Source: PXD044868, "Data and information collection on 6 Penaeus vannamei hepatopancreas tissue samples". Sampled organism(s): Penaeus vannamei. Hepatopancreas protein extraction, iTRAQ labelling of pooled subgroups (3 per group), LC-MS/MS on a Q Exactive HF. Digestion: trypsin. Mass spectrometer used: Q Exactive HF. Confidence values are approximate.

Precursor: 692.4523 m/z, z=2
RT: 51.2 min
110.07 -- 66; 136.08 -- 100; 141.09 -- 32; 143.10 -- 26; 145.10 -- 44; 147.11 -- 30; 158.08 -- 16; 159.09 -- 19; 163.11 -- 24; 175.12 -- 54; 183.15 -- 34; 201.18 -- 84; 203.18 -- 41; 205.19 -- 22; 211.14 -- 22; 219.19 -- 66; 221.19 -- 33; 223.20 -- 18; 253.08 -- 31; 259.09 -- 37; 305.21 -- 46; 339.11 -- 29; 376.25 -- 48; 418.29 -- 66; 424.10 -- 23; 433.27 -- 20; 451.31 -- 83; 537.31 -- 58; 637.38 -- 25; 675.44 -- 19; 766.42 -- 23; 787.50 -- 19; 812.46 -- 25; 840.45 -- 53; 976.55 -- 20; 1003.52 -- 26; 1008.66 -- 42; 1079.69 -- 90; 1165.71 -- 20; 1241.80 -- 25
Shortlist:
  (+304.21)-AGAAVLPLVLR, 90%
Modified residues: an iTRAQ 8-plex tag on the N-terminus
Formula: C57[13C]7H114N17[15N]O15
Precursor error: -1.1 ppm
Share of listed intensity explained: 12%
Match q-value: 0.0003
Precursor neutral mass: 1382.890 Da
Order taken from the database: A3-L6, P7-L10
Assigned peaks:
y1 175.12
b1 376.25
b2 433.27
b6 787.50
y10 1008.66